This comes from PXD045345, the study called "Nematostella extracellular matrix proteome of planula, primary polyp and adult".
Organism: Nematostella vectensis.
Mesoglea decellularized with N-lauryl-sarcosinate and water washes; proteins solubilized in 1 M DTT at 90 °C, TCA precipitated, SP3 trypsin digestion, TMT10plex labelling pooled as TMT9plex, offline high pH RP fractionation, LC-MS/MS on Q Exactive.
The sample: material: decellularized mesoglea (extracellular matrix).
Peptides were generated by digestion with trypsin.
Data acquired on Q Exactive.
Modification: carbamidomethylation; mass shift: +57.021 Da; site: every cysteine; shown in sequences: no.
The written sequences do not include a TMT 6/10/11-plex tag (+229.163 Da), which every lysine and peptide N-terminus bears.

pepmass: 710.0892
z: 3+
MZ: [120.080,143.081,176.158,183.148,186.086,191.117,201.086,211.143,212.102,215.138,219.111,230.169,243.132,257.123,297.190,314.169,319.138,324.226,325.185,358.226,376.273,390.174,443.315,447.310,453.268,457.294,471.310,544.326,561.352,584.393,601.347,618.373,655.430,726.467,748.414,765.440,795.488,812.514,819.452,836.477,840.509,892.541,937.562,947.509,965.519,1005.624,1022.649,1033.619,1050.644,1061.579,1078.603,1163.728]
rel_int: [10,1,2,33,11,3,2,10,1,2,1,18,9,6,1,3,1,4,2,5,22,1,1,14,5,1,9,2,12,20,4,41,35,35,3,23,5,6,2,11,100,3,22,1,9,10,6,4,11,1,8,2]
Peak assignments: 120.080 is imm. F; 143.081 is internal AA; 183.148 is internal PI-CO; 186.086 is internal AN; 191.117 is internal AF-CO; 201.086 is internal EA; 211.143 is internal PI; 212.102 is internal NP; 215.138 is internal LE-CO; 219.111 is internal AF; 230.169 is tag ion; 243.132 is internal LE; 257.123 is internal AAN; 314.169 is internal LEA; 319.138 is internal FGN; 324.226 is internal PIL; 325.185 is internal NPI; 358.226 is b1+; 376.273 is y1+; 390.174 is internal AFGN; 443.315 is a2+; 447.310 is y2+; 453.268 is internal PILE; 471.310 is b2+; 544.326 is y3-NH3+; 561.352 is y3+; 584.393 is b3+; 601.347 is y4-NH3+; 618.373 is y4+; 655.430 is b4+; 726.467 is b5+; 748.414 is y5-NH3+; 765.440 is y5+; 812.514 is a6+; 819.452 is y6-NH3+; 836.477 is y6+; 840.509 is b6+; 937.562 is b7+; 947.509 is y7-H2O+; 965.519 is y7+; 1022.649 is a8+; 1033.619 is b8-NH3+; 1050.644 is b8+; 1061.579 is y8-NH3+; 1078.603 is y8+; 1163.728 is b9+
Sequences that fit: {"QLLAANPILEAFGNAK": "99%"}
Chemical formula: C92[13C]8H164N22[15N]2O26 | Calculated monoisotopic mass: 2127.2458 Da | Precursor mass error: +0.0 ppm | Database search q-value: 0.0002 | Taxon: Nematostella vectensis | Neutral mass: 2127.246 Da